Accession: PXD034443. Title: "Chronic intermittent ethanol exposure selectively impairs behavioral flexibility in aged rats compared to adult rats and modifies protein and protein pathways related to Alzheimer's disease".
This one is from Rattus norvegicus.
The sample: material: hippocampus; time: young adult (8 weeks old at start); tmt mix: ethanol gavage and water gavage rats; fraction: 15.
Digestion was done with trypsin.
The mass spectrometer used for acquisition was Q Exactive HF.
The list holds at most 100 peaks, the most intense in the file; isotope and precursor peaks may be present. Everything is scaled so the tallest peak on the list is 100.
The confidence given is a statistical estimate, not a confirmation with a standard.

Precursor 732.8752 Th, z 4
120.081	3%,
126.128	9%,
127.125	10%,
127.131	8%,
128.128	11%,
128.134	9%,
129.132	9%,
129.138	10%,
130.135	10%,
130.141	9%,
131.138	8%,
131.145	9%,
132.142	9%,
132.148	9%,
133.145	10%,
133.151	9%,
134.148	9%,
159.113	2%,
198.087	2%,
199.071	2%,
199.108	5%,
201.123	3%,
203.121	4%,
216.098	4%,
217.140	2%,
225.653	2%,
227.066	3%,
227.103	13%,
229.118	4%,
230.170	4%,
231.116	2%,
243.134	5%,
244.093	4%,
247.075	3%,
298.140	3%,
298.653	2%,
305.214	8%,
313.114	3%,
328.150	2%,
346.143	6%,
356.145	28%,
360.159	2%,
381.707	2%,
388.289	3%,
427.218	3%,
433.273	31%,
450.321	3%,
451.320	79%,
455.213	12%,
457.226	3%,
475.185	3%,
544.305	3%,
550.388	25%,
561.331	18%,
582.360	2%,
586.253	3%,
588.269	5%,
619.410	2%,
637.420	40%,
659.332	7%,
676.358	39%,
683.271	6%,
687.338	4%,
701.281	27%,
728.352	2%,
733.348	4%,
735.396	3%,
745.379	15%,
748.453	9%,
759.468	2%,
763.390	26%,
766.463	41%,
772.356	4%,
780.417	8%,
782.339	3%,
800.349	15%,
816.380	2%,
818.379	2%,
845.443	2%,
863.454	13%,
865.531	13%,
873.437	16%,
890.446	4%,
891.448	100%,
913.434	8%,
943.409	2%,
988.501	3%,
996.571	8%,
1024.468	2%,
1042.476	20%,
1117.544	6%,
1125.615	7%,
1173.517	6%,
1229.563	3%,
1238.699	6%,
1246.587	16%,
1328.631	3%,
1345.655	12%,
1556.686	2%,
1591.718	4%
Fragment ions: 451.320 (y1+ +K(tmtpro)); 550.388 (y2+ +V); 637.420 (y3+ +S); 766.463 (y4+ +E); 865.531 (y5+ +V); 996.571 (y6+ +M); 1125.615 (y7+ +E); 1238.699 (y8+ +L); 433.273 (b1+ +(tmtpro)-Q); 561.331 (b2+ +Q); 676.358 (b3+ +D); 763.390 (b4+ +S); 891.448 (b5+ +Q); 988.501 (b6+ +P); 1117.544 (b7+ +E); 1246.587 (b8+ +E); 1345.655 (b9+ +V); 1591.718 (b11+ +MD); 619.410 (y3-H2O+); 748.453 (y4-H2O+); 544.305 (b2-NH3+); 659.332 (b3-NH3+); 745.379 (b4-H2O+); 873.437 (b5-H2O+); 1229.563 (b8-NH3+); 1328.631 (b9-NH3+); 735.396 (a4+); 863.454 (a5+); 198.087 (internal SQ-H2O); 199.108 (internal PE-CO); 201.123 (internal EV-CO); 203.121 (internal VM-CO); 216.098 (internal SQ); 227.103 (internal PE); 229.118 (internal EV); 231.116 (internal VM); 243.134 (internal LE); 244.093 (internal QD); 247.075 (internal MD); 346.143 (internal VMD); 356.145 (internal PEE); 360.159 (internal EVM); 455.213 (internal PEEV); 457.226 (internal DVLE); 475.185 (internal EVMD); 586.253 (internal PEEVM); 701.281 (internal PEEVMD); 305.214 (intact tag); 126.128 (tag reporter); 127.125 (tag reporter); 127.131 (tag reporter); 128.128 (tag reporter); 128.134 (tag reporter); 129.132 (tag reporter); 129.138 (tag reporter); 130.135 (tag reporter); 130.141 (tag reporter); 131.138 (tag reporter); 131.145 (tag reporter); 132.142 (tag reporter); 132.148 (tag reporter); 133.145 (tag reporter); 133.151 (tag reporter); 134.148 (tag reporter)
Likeliest peptide: (tmtpro)-QQDSQPEEVMDVLEMVESVK(tmtpro)
Match confidence: 99%
Molecular formula: C112[13C]14H208N26[15N]4O44S2 | Calculated monoisotopic mass: 2927.4753 Da | Cleavages seen: 18 of 19 | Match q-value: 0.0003 | Protein: Pinin (Pnn, D3ZAY8) | Protein positions: 377-396 | Residues the ladder does not order: M10-D11